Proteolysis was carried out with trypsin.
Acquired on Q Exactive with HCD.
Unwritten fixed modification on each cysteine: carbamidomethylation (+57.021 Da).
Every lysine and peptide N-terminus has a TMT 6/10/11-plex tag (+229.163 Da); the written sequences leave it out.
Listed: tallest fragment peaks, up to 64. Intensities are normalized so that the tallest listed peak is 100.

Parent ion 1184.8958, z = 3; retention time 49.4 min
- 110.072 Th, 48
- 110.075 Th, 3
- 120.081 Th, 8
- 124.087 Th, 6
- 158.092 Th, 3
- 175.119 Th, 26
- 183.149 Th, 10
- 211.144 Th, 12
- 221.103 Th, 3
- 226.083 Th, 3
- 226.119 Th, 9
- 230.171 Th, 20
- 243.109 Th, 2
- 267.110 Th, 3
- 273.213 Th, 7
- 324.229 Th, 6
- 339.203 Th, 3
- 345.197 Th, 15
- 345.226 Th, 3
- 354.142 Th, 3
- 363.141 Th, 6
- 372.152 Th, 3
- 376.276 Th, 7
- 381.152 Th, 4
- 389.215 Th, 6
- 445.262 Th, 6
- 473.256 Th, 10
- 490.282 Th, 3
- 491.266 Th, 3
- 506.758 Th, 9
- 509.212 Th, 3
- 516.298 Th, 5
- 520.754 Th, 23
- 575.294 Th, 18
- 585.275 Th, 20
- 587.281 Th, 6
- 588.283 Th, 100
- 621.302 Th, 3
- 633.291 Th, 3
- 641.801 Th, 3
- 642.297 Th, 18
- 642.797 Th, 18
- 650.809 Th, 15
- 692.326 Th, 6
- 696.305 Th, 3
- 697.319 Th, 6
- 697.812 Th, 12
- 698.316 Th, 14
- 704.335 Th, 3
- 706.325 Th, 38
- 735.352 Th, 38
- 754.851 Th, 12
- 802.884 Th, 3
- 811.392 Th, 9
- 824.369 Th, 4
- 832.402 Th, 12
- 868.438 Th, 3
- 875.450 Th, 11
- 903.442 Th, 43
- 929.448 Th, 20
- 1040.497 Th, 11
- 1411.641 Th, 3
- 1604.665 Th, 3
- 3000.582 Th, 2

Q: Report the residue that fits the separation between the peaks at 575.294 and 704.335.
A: Gap 129.041: glutamate (E), residue mass 129.043.

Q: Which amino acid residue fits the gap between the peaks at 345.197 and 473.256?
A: Gap of 128.059 observed, consistent with residue mass 128.059 for glutamine (Q).

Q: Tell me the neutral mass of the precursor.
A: The expression (m/z − 1.00728) × 3 evaluates to 3551.666 Da.

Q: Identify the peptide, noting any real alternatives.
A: DQDFPAHENQPLLLTSGCQENPQEWVDR
Probability correct: 0.99

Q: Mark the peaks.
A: 588.28 -> b3; 110.07 -> imm H; 903.44 -> b6; 706.33 -> b10(2+); 735.35 -> b4; 175.12 -> y1; 520.75 -> b7(2+); 230.17 -> intact tag; 929.45 -> y7; 585.28 -> b8(2+); 575.29 -> y4; 642.80 -> b9(2+) iso1; 642.30 -> b9(2+); 345.20 -> b1; 698.32 -> b10-NH3(2+) iso1; 211.14 -> PL internal; 697.81 -> b10-NH3(2+); 754.85 -> b11(2+); 832.40 -> b5; 875.45 -> a6; 1040.50 -> b7; 183.15 -> PL-CO internal; 473.26 -> b2; 811.39 -> b12(2+); 226.12 -> QP internal; 120.08 -> imm F; 697.32 -> b10-H2O(2+); 324.23 -> PLL internal; 389.22 -> y3; 445.26 -> a2; 363.14 -> HEN-H2O internal; 381.15 -> HEN internal; 1604.67 -> y13; 372.15 -> ENQ internal; 267.11 -> HE internal; 633.29 -> b9-H2O(2+); 802.88 -> b12-NH3(2+); 354.14 -> ENQ-H2O internal; 158.09 -> y1-NH3; 704.34 -> y5; 339.20 -> QPL internal; 1411.64 -> b10; 509.21 -> HENQ internal; 243.11 -> NQ internal

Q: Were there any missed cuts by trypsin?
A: The peptide contains none.

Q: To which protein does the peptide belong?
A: Isoform 2 of Torsin-1A-interacting protein 1 (Tor1aip1, Q921T2-2), residues 260 to 287 (other genes whose proteins hold it: 1).

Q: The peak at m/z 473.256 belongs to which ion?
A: What appears at m/z 473.256 is b2, namely the first 2 residues (DQ), charge 1+.